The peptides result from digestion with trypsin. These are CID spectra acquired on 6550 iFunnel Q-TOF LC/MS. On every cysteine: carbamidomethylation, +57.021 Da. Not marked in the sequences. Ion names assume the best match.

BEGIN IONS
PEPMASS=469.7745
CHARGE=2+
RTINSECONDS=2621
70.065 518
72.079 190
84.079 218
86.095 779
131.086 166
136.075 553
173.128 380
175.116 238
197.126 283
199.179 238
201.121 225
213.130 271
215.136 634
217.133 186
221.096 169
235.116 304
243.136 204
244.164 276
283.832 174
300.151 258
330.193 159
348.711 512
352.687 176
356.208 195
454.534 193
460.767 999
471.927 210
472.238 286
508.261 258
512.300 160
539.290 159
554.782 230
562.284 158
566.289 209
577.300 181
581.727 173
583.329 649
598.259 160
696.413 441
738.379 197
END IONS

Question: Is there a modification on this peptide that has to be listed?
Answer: No modification to report.

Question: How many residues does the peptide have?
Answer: Number of residues: 8.

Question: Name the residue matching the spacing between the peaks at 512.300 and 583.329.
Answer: It works out to 71.029, which fits alanine (A) (residue mass 71.037).

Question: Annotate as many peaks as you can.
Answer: imm L/I at 86.095, y1 at 175.116, a2 at 215.136, b2 at 243.136, y6^2 at 348.711, precursor-18^2 at 460.767, y4 at 512.300, y5 at 583.329, y6 at 696.413

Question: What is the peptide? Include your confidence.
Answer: IEIASIHR
Confidence: 0.90